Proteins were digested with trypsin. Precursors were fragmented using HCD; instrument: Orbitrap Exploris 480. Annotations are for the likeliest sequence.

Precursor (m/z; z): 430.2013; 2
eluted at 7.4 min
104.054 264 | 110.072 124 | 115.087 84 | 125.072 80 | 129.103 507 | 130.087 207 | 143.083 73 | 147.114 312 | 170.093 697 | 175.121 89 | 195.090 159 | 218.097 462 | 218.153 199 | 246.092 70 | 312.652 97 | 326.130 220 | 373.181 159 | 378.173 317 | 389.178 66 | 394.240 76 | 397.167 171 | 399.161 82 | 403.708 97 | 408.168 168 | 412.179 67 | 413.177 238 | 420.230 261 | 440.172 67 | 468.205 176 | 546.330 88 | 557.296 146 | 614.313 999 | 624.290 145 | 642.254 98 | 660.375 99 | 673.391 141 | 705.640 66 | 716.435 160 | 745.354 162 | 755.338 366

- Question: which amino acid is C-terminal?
  Lysine (K).

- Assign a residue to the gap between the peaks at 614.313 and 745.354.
  A residue mass of 131.040, that of methionine (M), matches the observed gap of 131.041.

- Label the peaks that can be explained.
  147.114 y1 | 218.153 y2 | 420.230 y4 | 557.296 y5 | 614.313 y6 | 745.354 y7 | 373.181 y7++ | 246.092 b2 | 440.172 b4 | 642.254 b6 | 129.103 y1-H2O | 130.087 y1-NH3 | 218.097 a2 | 412.179 a4 | 115.087 AA-CO internal | 143.083 AA internal | 195.090 GH internal | 326.130 MGH internal | 397.167 GHMA internal | 104.054 immonium M | 110.072 immonium H

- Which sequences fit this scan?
    NMGHMAAK (prob. 0.99)

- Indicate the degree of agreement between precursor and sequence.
  Against the calculated m/z of 430.1993, the error is +4.7 ppm.

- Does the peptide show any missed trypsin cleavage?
  Missed sites: 0.